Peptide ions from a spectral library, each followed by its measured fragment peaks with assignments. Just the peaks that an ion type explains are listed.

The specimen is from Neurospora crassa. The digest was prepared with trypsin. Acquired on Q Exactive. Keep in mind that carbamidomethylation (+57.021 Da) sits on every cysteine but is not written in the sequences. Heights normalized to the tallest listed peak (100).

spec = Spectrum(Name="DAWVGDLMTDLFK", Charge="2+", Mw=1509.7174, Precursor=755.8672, peaks=[(120.081, 8, "imm F"), (129.103, 7, "y1-H2O+"), (130.087, 3, "y1-NH3+"), (147.113, 5, "y1+"), (159.092, 100, "imm W"), (187.072, 4, "b2+"), (201.124, 3, "internal DL-CO"), (229.117, 3, "internal DL"), (258.124, 2, "internal AW"), (272.125, 2, "internal VGD"), (294.181, 7, "y2+"), (330.167, 2, "internal TDL"), (348.121, 3, "internal MTD"), (355.140, 3, "b3-H2O+"), (360.158, 3, "internal DLM"), (373.152, 17, "b3+"), (407.267, 6, "y3+"), (461.208, 3, "internal DLMT"), (522.294, 5, "y4+"), (623.343, 6, "y5+"), (1039.517, 14, "y9+"), (1138.585, 6, "y10+")])
Est. probability: 0.99